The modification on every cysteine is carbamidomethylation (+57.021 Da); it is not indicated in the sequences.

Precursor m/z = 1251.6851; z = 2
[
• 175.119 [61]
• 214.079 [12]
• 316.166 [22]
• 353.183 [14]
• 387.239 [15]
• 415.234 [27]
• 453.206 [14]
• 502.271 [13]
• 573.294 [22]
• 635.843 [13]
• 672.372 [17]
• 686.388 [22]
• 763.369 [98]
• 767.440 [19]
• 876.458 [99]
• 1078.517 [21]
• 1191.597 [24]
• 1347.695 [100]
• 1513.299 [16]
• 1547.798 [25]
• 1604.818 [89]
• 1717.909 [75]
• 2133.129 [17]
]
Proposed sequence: IVASPFAVLGSIGVISDIPNVYDR (fairly high)
Modifications: none
Chemical formula: C115H184N28O34
Calculated mass: 2501.3530 Da
Bond coverage: 11 of 23
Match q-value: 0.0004
Protein match: Uncharacterized protein (PHATRDRAFT_4014, B7GB46)
Position in protein: 90-113
Ion assignments: y1 = 175.119, PFA internal = 316.166, PFAV internal = 415.234, y3 = 453.206, b7 = 686.388, y6 = 763.369, b8-H2O = 767.440, y7 = 876.458, y9 = 1078.517, y10 = 1191.597, y12 = 1347.695, y14 = 1547.798, y15 = 1604.818, y16 = 1717.909

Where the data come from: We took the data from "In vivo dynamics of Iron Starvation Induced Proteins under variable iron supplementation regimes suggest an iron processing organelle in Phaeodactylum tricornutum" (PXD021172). Species sampled: Phaeodactylum tricornutum. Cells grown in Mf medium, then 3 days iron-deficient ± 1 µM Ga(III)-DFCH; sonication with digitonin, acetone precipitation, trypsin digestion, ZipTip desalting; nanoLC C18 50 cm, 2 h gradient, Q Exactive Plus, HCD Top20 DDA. Conditions of this sample: material: cells. Digest: trypsin. MS used: Q Exactive Plus.